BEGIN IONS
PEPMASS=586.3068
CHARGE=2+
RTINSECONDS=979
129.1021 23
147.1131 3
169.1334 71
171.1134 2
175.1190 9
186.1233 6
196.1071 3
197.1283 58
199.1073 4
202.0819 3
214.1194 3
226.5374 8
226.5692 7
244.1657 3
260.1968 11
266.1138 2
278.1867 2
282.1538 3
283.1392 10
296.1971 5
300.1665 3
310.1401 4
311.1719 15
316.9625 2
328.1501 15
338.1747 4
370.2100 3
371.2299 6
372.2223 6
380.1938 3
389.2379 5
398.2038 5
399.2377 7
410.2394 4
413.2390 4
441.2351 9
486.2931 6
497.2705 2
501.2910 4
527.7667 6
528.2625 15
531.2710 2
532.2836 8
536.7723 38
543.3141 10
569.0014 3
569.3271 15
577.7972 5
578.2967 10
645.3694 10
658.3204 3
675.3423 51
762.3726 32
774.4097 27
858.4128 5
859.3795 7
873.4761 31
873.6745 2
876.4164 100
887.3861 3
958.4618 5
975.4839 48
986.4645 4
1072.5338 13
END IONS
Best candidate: VPVNSPSQSTR
Confidence in the match: almost certain
Elemental formula: C48H82N16O18 | Calculated mass: 1170.5993 Da | Precursor mass error: -0.2 ppm | Explained intensity: 64% | Cleavages seen: 6 of 10 | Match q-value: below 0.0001 | Protein's organism: Fervidobacterium pennivorans | Observed mass: 1170.599 Da | Residues the ladder does not order: P6-T10
Fragment annotation: a2 (169.1334), y1 (175.1190), internal VN-CO (186.1233), b2 (197.1283), internal NS (202.0819), internal VN (214.1194), b3-H2O (278.1867), b3 (296.1971), internal PVN (311.1719), y6²⁺ (338.1747), internal PVNS (398.2038), b4 (410.2394), b5 (497.2705), y10-H2O²⁺ (527.7667), y10-NH3²⁺ (528.2625), y10²⁺ (536.7723), p-NH3²⁺ (577.7972), y6-NH3 (658.3204), y6 (675.3423), y7 (762.3726), y8-H2O (858.4128), y8 (876.4164), y9-NH3 (958.4618), y9 (975.4839), y10 (1072.5338)

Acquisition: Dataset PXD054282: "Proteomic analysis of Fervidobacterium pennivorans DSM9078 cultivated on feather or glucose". organism=Fervidobacterium pennivorans DSM 9078. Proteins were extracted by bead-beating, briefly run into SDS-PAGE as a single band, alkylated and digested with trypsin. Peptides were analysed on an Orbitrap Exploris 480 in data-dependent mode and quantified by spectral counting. Sample details: strain: DSM 9078; genome: CP003260. Digestion protease: trypsin. The peptides were measured on Orbitrap Exploris 480.